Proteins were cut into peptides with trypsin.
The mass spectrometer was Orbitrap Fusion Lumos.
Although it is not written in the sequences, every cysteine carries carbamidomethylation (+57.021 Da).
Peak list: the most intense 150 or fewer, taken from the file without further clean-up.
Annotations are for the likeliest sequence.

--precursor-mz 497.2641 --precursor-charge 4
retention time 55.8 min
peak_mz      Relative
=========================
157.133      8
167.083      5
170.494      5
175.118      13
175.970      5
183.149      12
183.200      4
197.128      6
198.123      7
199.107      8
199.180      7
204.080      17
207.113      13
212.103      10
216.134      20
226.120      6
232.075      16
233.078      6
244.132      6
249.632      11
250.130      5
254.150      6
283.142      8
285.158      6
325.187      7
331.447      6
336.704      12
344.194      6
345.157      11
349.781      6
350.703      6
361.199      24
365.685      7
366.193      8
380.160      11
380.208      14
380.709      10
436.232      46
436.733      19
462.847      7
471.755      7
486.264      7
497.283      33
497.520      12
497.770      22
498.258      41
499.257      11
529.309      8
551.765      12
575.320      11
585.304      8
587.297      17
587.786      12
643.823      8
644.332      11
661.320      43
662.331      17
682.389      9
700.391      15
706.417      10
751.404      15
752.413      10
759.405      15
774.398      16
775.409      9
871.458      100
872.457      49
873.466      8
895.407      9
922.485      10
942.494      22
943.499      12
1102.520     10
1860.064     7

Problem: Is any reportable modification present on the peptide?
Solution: None.

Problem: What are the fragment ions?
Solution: 175.12 y1 | 361.20 y2 | 249.63 y3++ | 661.32 y4 | 774.40 y5 | 871.46 y6 | 436.23 y6++ | 942.49 y7 | 471.76 y7++ | 1102.52 y8 | 551.77 y8++ | 643.82 y10++ | 216.13 b2 | 344.19 b3 | 700.39 b6 | 350.70 b6++ | 198.12 b2-H2O | 199.11 b2-NH3 | 285.16 b5-H2O++ | 682.39 b6-H2O | 204.08 int AC-CO | 232.08 int AC | 345.16 int LAC | 233.08 int AC isotope | 436.73 y6++ isotope | 872.46 y6 isotope | 873.47 y6 2nd isotope | 943.50 y7 isotope

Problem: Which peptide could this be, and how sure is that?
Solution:
1. SKQDKILACAPLYHWR (0.99)

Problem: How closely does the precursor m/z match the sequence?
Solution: The calculated m/z equals 497.2649; accordingly, the error equals -1.6 ppm.

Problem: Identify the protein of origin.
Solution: Integrin alpha-V (ITGAV, P06756), residues 130 to 145.

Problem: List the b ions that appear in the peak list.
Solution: b2, b3 and b6.